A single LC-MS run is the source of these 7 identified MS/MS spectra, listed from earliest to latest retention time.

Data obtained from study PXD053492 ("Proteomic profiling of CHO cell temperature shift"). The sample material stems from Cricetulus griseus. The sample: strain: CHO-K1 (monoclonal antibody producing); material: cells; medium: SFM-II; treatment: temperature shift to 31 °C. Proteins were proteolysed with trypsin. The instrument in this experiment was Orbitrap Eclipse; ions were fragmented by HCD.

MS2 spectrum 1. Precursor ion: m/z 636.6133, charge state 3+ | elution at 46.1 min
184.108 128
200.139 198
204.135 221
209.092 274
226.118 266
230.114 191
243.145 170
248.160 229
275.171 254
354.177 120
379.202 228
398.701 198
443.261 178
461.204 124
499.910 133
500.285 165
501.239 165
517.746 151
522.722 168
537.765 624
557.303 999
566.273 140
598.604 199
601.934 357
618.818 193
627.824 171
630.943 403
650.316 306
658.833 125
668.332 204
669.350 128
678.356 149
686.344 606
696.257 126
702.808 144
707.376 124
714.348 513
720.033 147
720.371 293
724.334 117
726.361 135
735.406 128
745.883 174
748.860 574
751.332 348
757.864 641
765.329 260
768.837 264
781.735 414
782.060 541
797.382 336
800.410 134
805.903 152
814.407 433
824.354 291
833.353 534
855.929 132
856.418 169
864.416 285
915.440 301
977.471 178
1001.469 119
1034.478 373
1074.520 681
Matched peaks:
ion	m/z
y2	248.160
y3	379.202
y7	751.332
y8	864.416
y9	1001.469
y9++	501.239
y13++	768.837
y14++	833.353
y15+++	598.604
b2	243.145
b8++	522.722
b13++	765.329
y12-NH3++	702.808
y14-H2O++	824.354
b2-NH3	226.118
b3-H2O	354.177
precursor-NH3+++	630.943
Likeliest peptide: NKEDQYEHLDAADMTK, 90%
Further peaks fit a co-eluting peptide: NEGHEEKPLPPAQSLTQEGGPAAGK (4+), giving y2 204.135, y3 275.171, y5 443.261, y6 500.285, y7 557.303, y8 686.344, b6 696.257, y9 814.407

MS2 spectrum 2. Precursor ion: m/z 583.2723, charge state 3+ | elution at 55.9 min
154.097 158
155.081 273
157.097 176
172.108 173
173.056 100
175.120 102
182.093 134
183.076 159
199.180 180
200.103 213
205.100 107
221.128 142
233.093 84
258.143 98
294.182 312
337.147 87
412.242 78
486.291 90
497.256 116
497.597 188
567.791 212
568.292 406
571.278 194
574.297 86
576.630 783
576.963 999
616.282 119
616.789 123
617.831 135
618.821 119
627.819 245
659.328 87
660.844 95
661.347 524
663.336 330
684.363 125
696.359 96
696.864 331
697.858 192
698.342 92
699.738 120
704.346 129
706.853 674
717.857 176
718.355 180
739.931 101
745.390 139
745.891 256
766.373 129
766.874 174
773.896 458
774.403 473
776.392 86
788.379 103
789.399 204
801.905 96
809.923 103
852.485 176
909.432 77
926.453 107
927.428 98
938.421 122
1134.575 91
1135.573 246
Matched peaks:
ion	m/z
y4	486.291
y7	789.399
y8	926.453
y10++	571.278
y11++	627.819
y12++	663.336
y13++	706.853
y14++	788.379
b2	173.056
y2-H2O	258.143
y6-H2O	684.363
y8-NH3	909.432
y11-H2O++	618.821
y13-H2O++	697.858
y13-NH3++	698.342
Likeliest peptide: DGYSALNTHSESPLEK, 99%

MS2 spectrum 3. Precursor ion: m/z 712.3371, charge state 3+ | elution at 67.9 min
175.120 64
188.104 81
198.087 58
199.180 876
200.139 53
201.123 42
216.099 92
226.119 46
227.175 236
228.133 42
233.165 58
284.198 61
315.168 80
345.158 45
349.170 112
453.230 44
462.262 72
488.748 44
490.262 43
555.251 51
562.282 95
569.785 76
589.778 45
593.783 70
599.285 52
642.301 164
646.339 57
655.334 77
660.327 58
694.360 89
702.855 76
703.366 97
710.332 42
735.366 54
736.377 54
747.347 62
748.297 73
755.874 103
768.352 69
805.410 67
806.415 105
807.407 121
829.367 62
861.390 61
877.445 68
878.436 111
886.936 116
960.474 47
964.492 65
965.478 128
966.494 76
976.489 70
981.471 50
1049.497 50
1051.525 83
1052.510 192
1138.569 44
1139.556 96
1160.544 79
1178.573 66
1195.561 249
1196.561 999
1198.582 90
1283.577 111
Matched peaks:
ion	m/z
y1	175.120
y9	1049.497
y10++	593.783
y11++	642.301
y13++	755.874
y14++	805.410
y15++	886.936
y16++	960.474
b2	216.099
y13-NH3++	747.347
y15-NH3++	878.436
b2-H2O	198.087
b3-H2O	345.158
a2	188.104
Likeliest peptide: NTFYVLNPHNNLSSTEER, 90%
Further peaks fit a co-eluting peptide: LIGSSSAAC(cam)IISDK (2+), giving b3 284.198, y4 462.262, y7 806.415, y8 877.445

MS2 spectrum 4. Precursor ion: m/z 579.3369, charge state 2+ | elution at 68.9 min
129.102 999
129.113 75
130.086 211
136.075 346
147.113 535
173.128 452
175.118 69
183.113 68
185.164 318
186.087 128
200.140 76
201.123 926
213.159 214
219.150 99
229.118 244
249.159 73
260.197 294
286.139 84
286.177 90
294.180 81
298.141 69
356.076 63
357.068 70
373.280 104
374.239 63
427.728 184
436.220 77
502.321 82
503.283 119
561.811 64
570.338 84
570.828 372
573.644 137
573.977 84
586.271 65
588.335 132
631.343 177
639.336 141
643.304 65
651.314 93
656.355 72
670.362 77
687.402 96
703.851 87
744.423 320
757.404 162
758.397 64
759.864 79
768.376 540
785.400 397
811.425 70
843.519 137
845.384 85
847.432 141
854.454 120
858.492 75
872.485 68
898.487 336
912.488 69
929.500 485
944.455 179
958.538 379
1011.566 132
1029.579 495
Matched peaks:
ion	m/z
y1	147.113
y2	260.197
y3	373.280
y4	502.321
y7	843.519
y8	958.538
y9	1029.579
b2	200.140
b6	656.355
b7	785.400
b8	898.487
b9	1011.566
y1-H2O	129.102
y1-NH3	130.086
b2-NH3	183.113
b3-NH3	298.141
b6-NH3	639.336
b7-NH3	768.376
a7	757.404
precursor-H2O++	570.338
precursor-NH3++	570.828
Likeliest peptide: KADEVLEILK, 90%
Further peaks fit a co-eluting peptide: DLGQLQENLK (2+), giving b2 229.118, b3 286.139, y3 374.239, y4 503.283, y5 631.343, y6 744.423, y7 872.485, y8 929.500

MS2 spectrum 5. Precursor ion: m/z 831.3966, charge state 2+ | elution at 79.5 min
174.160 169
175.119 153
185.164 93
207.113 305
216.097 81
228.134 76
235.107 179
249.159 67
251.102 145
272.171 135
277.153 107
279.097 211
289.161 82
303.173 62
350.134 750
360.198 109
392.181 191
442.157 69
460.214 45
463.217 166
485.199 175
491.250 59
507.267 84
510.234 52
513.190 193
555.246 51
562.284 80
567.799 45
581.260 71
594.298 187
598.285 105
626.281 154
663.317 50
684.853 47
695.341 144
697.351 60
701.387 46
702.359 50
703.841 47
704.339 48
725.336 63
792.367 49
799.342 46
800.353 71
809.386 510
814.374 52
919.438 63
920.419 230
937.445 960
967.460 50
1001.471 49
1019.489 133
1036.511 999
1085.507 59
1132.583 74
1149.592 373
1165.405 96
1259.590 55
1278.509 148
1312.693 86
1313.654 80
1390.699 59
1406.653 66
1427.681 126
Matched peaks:
ion	m/z
y1	175.119
y2	289.161
y3	360.198
y4	507.267
y5	594.298
y6	695.341
y7	809.386
y8	937.445
y9	1036.511
y10	1149.592
y12	1427.681
b2	235.107
b3	350.134
b4	513.190
b5	626.281
b8	967.460
y7-NH3	792.367
y8-H2O	919.438
y8-NH3	920.419
y8-H2O++	460.214
y9-NH3	1019.489
y10-NH3	1132.583
a2	207.113
a4	485.199
a5	598.285
int(NT)	216.097
int(VQ)	228.134
int(YL-CO)	249.159
int(YD-CO)	251.102
int(YL)	277.153
int(YD)	279.097
int(DYL)	392.181
int(YDY)	442.157
int(DYLV)	491.250
int(YDYL)	555.246
Likeliest peptide: AYDYLVQNTSFANR, 99%

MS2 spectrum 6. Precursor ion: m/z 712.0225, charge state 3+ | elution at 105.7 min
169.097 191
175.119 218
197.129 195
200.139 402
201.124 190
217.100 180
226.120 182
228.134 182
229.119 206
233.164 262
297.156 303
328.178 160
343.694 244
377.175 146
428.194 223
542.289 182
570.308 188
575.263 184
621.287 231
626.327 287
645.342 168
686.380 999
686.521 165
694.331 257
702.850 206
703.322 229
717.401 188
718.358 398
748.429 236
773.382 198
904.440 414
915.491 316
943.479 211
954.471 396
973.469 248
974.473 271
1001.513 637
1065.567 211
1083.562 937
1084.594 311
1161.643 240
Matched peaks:
ion	m/z
y1	175.119
y6	686.380
y6++	343.694
y9	915.491
y11	1083.562
y11++	542.289
b7	773.382
y11-H2O	1065.567
b2-H2O	217.100
int(PAG)	226.120
int(PAQ)	297.156
int(PAQM)	428.194
int(PAQMF)	575.263
Likeliest peptide: FSELPAQMFPAGATPAEITR, 90%

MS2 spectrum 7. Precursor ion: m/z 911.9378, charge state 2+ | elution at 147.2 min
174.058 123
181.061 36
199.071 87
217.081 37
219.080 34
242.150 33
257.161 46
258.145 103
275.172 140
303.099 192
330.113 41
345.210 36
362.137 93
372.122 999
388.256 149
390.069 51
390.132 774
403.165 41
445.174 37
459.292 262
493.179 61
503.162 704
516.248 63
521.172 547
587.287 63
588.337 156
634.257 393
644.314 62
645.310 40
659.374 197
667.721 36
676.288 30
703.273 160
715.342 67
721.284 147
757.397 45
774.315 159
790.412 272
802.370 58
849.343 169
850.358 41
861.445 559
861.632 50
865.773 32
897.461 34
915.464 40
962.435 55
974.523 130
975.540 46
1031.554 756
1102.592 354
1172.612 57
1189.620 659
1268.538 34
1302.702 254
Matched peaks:
ion	m/z
y2	275.172
y3	388.256
y4	459.292
y5	588.337
y6	659.374
y7	790.412
y8	861.445
y9	974.523
y10	1031.554
y11	1102.592
y12	1189.620
y13	1302.702
b1	174.058
b2	303.099
b3	390.132
b4	521.172
b5	634.257
b6	721.284
b8	849.343
b9	962.435
y2-H2O	257.161
y2-NH3	258.145
y12-NH3	1172.612
b3-H2O	372.122
b4-H2O	503.162
b6-H2O	703.273
b7-H2O	774.315
a3	362.137
a4	493.179
int(ES-H2O)	199.071
int(ES)	217.081
int(SM)	219.080
int(LQ)	242.150
int(AMAE)	403.165
Likeliest peptide: (ac)-MESMLSAGIAMAEALQK, 99%